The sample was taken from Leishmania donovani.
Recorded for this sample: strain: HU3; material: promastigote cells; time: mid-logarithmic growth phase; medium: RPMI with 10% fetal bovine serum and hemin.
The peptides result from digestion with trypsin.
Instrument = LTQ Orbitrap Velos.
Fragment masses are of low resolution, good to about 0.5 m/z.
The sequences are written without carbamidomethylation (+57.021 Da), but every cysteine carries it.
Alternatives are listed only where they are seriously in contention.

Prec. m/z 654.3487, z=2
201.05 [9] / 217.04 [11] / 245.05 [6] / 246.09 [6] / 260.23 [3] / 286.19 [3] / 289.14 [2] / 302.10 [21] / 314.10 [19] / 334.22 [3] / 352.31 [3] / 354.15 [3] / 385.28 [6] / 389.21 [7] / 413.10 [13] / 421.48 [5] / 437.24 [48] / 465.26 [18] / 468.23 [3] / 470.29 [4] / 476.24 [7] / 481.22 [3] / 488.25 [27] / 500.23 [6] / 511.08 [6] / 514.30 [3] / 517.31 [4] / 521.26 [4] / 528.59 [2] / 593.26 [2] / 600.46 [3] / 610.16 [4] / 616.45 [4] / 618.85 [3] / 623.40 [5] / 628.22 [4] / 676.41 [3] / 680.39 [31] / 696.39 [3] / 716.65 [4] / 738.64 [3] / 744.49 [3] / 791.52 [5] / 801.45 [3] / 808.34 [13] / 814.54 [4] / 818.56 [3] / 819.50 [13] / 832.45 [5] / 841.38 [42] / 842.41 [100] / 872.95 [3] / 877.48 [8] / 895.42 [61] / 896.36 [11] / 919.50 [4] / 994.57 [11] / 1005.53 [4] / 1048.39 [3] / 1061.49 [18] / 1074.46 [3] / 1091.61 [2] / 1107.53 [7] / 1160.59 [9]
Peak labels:
201.05: b(2)
260.23: y(2)
286.19: a(3)
314.10: b(3)
385.28: a(4)
389.21: y(3)
413.10: b(4)
476.24: y(4)
500.23: b(5)
618.85: y(11)++
623.40: y(5)
628.22: b(6)
680.39: y(6)
808.34: y(7)
832.45: b(8)
877.48: y(8)-H2O
895.42: y(8)
896.36: y(8) iso1
919.50: b(9)
994.57: y(9)
1048.39: b(10)
1107.53: y(10)
Top candidate: AELVSQGFSELK (99%)
Chemical formula: C58H94N14O20; Bond coverage: 10 of 11; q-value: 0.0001; Observed mass: 1306.683 Da